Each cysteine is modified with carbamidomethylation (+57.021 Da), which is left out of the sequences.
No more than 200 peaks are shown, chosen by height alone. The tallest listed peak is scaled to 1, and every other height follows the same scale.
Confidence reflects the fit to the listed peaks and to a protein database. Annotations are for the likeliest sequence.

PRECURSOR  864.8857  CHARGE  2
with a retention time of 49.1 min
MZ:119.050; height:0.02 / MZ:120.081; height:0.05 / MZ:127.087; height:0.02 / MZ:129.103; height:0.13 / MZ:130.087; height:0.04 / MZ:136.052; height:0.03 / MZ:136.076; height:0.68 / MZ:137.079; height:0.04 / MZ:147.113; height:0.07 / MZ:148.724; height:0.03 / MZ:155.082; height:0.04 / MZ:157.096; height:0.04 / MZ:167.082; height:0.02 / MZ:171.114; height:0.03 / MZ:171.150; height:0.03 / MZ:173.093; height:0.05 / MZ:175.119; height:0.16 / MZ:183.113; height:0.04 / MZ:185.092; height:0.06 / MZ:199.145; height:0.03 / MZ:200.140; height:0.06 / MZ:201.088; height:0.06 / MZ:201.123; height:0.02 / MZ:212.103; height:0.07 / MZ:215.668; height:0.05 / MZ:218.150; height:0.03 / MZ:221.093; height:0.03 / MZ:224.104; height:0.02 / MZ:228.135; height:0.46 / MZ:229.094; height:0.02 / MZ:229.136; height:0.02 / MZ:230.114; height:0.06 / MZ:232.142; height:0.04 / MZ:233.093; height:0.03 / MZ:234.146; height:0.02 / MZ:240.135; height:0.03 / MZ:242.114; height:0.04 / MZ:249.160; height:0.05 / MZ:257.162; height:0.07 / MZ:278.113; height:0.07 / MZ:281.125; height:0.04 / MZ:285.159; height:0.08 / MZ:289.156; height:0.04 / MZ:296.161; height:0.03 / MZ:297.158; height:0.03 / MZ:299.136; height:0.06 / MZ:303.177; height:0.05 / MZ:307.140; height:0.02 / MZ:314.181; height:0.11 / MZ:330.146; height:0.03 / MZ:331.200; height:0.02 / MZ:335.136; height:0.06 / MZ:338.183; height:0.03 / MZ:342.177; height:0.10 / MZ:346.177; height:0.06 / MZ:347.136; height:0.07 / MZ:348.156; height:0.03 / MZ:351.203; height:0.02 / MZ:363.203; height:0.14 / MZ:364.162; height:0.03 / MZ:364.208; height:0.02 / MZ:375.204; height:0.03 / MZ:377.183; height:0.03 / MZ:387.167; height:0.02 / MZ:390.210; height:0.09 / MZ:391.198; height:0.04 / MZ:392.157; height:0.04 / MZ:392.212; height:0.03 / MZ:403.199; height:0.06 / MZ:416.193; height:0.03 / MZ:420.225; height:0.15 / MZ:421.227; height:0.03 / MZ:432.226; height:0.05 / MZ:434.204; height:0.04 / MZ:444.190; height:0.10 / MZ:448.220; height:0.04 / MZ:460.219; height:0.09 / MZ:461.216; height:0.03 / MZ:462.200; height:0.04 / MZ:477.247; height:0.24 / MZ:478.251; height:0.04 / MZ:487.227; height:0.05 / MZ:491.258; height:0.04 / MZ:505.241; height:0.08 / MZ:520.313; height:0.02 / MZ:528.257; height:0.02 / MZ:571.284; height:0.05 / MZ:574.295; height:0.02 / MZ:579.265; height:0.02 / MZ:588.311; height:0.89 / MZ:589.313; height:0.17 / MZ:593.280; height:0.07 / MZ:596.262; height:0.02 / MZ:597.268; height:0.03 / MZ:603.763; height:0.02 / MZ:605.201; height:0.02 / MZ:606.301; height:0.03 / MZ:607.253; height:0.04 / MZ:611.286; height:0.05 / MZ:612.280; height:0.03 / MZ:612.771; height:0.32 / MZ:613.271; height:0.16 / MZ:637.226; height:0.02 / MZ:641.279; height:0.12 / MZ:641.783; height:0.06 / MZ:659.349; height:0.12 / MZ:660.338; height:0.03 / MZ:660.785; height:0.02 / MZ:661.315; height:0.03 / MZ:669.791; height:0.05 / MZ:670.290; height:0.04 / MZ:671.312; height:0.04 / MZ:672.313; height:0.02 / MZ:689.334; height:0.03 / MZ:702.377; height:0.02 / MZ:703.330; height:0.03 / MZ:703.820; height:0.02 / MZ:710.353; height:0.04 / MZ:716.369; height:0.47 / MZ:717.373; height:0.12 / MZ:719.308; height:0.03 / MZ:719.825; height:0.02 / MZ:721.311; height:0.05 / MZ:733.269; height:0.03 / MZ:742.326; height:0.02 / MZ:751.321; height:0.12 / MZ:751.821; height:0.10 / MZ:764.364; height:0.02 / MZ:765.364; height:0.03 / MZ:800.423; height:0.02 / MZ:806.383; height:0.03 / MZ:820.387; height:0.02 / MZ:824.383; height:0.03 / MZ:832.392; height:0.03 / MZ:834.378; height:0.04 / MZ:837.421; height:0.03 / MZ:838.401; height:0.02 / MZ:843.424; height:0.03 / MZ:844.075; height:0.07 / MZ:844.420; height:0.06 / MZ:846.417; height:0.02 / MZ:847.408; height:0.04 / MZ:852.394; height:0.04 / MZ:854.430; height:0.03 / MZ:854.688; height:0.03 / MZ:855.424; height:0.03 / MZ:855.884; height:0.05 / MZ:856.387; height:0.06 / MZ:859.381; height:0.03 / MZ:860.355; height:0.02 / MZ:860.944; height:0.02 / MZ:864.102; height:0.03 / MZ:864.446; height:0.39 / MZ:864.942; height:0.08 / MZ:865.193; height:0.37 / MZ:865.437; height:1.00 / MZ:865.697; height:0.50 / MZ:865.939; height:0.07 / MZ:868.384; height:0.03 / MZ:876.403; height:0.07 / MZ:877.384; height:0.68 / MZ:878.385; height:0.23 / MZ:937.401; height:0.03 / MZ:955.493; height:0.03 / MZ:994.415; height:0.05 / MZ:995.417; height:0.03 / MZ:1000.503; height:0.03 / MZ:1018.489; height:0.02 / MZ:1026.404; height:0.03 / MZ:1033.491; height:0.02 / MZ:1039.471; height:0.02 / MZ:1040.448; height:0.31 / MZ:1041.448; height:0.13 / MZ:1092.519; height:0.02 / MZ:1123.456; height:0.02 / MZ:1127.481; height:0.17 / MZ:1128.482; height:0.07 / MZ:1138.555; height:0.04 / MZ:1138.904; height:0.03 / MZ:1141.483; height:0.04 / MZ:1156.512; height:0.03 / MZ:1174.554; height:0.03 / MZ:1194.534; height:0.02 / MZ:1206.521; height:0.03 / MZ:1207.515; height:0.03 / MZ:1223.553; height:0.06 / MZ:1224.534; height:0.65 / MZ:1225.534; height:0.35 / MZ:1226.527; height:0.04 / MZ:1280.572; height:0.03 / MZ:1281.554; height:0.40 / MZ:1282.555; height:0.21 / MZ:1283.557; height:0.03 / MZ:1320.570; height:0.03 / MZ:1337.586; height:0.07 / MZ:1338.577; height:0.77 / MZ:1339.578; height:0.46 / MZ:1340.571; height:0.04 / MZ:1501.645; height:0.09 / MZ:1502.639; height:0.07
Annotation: none
Suggested sequence: no confident match
Precursor neutral mass: 1727.757 Da

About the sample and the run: Cleavage enzyme: trypsin. Setup: Q Exactive HF-X, HCD.